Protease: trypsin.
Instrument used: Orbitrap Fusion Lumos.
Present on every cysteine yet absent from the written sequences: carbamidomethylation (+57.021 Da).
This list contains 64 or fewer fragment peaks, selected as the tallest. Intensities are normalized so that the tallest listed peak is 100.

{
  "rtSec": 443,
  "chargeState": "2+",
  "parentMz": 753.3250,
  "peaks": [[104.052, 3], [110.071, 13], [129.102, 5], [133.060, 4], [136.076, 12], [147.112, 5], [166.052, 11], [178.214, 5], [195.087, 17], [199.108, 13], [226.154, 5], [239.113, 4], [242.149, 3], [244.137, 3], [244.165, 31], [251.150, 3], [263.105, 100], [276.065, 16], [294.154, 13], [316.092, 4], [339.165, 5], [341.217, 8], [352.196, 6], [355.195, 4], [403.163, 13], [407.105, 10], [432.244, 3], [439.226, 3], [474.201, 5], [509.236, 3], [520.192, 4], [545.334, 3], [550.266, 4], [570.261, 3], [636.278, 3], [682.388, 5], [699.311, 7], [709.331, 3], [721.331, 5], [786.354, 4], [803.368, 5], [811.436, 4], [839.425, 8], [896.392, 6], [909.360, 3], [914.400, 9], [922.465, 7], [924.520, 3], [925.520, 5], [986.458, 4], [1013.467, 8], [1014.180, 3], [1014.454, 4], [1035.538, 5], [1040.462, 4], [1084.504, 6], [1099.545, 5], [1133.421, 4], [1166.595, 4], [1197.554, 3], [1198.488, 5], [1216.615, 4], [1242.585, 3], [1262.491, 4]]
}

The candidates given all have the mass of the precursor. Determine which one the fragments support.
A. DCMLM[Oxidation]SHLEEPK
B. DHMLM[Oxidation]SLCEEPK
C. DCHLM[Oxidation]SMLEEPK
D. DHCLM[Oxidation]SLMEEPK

DCMLM[Oxidation]SHLEEPK (A).

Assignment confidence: almost certain
Fragment annotation: 104.052 -> immonium M | 110.071 -> immonium H | 129.102 -> y1-H2O | 147.112 -> y1 | 226.154 -> y2-H2O | 244.165 -> y2 | 276.065 -> b2 | 355.195 -> y3-H2O | 407.105 -> b3 | 509.236 -> internal HLEE | 520.192 -> b4 | 839.425 -> y7 | 922.465 -> y8-CH4SO | 986.458 -> y8 | 1099.545 -> y9 | 1198.488 -> b10-CH4SO | 1262.491 -> b10